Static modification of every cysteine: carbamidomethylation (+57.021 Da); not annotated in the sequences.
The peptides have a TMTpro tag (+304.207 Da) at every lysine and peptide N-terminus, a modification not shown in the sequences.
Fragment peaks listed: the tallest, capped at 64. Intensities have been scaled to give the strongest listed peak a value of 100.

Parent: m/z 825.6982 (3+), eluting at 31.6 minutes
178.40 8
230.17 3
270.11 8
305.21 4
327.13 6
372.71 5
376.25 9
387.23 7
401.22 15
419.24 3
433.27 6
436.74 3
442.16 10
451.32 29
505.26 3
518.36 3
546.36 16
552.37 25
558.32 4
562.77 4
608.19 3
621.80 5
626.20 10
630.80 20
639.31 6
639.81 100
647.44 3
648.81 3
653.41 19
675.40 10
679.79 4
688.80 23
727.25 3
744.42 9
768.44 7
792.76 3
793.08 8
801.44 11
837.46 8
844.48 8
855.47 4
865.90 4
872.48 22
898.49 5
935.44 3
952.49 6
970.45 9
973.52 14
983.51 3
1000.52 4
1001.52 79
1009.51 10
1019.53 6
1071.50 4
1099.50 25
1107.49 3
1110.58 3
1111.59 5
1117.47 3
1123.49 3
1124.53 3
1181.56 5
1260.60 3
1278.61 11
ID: AGLES[+79.9663]GAEPGDGDS[+79.9663]DTTK
Reliability: 0.99
PTMs: phosphorylation on S5 and phosphorylation on S14
Formula: C83[13C]14H159N21[15N]4O45P2
Precursor error: -0.8 ppm
Organism: Homo sapiens
Neutral mass: 2474.073 Da
Interpreted peaks: 270.11 -> int. PGD | 305.21 -> tag ion | 327.13 -> int. PGDG | 376.25 -> b1 | 419.24 -> y5-H3PO4++ | 433.27 -> b2 | 442.16 -> int. PGDGD | 451.32 -> y1 | 505.26 -> y7-H3PO4++ | 518.36 -> a3 | 546.36 -> b3 | 552.37 -> y2 | 562.77 -> y8-H3PO4++ | 639.81 -> y10-H3PO4++ | 653.41 -> y3 | 675.40 -> b4 | 679.79 -> y10-H2O++ | 688.80 -> y10++ | 744.42 -> b5-H3PO4 | 768.44 -> y4 | 801.44 -> b6-H3PO4 | 837.46 -> y5-H3PO4 | 872.48 -> b7-H3PO4 | 935.44 -> y5 | 952.49 -> y6-H3PO4 | 970.45 -> b7 | 1001.52 -> b8-H3PO4 | 1009.51 -> y7-H3PO4 | 1071.50 -> a8 | 1099.50 -> b8 | 1107.49 -> y7 | 1124.53 -> y8-H3PO4 | 1181.56 -> y9-H3PO4 | 1278.61 -> y10-H3PO4

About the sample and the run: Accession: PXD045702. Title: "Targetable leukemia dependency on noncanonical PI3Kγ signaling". Source organism: Homo sapiens. Sample conditions: extract: phosphopeptide enrichment (Fe-NTA). Digestion of the proteins employed trypsin. Setup: Orbitrap Fusion Lumos, HCD.